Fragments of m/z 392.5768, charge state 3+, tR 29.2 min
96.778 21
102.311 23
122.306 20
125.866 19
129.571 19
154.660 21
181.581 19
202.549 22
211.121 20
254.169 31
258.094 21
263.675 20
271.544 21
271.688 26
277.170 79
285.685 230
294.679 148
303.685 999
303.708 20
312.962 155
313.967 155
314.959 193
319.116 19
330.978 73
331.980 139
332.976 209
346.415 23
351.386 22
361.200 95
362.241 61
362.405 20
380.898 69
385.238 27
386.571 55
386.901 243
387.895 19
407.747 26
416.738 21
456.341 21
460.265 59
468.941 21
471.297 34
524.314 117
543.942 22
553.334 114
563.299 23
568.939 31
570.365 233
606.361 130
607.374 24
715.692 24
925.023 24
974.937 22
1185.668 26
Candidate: KKVVDPFSKK
Reliability: high
Formula: C55H94N14O14
Calculated monoisotopic mass: 1174.7074 Da
Precursor error: +1.0 ppm
Bonds covered: 5 of 9
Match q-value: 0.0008
Peak assignments: {"y3+": 362.241, "y5+": 606.361, "y5++": 303.685, "y6++": 361.200, "y8++": 460.265, "y9++": 524.314, "b5+": 570.365, "b5++": 285.685, "b7++": 407.747, "y5-H2O++": 294.679, "b5-NH3+": 553.334, "b5-NH3++": 277.170, "p-H2O+++": 386.571, "p-NH3+++": 386.901}

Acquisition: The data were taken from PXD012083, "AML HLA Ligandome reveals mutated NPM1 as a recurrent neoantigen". The sample under study is from Homo sapiens. The sample: material: peripheral blood mononuclear cells; clinical group: acute myeloid leukemia; extract: HLA-bound peptides (immunoprecipitation). Protease digestion: not performed. Tandem mass spectra were obtained by CID.